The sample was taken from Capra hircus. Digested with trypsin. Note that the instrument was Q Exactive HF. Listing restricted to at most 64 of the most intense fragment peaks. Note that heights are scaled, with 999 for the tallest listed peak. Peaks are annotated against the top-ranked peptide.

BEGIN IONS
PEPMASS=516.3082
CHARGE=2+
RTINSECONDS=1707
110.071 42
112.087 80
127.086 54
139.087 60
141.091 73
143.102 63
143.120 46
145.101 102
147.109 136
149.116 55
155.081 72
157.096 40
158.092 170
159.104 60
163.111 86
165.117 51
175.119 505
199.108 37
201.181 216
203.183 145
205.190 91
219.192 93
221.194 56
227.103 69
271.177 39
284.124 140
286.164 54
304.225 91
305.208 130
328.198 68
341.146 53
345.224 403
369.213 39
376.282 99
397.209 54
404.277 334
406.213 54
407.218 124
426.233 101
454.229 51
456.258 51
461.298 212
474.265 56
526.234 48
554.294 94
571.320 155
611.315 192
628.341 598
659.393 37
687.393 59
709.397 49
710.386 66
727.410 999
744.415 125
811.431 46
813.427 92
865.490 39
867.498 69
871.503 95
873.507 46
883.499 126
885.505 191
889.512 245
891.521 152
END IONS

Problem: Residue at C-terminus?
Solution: Arginine (R)

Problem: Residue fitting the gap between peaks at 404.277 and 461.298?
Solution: The peaks are 57.021 apart, matching glycine (G) with residue mass 57.021.

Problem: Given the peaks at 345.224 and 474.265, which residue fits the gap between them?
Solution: For a gap of 129.041, the match is glutamate (E), with residue mass 129.043.

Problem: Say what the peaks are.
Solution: 175.12 y1 +R; 345.22 y3 +GL; 474.27 y4 +E; 571.32 y5 +P; 286.16 y5++; 628.34 y6 +G; 404.28 b1 +(itraq8)-V; 461.30 b2 +G; 687.39 b4 +PE; 744.42 b5 +G; 158.09 y1-NH3; 271.18 y2-NH3; 328.20 y3-NH3; 456.26 y4-H2O; 554.29 y5-NH3; 611.32 y6-NH3; 376.28 a1; 284.12 internal-GPE; 341.15 internal-GPEG; 397.21 internal-PEGL; 112.09 immonium R-NH3

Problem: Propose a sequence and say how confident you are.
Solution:
1. (itraq8)-VGPEGLR (confidence 99%)

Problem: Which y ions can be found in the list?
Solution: y1, y3, y4, y5 and y6.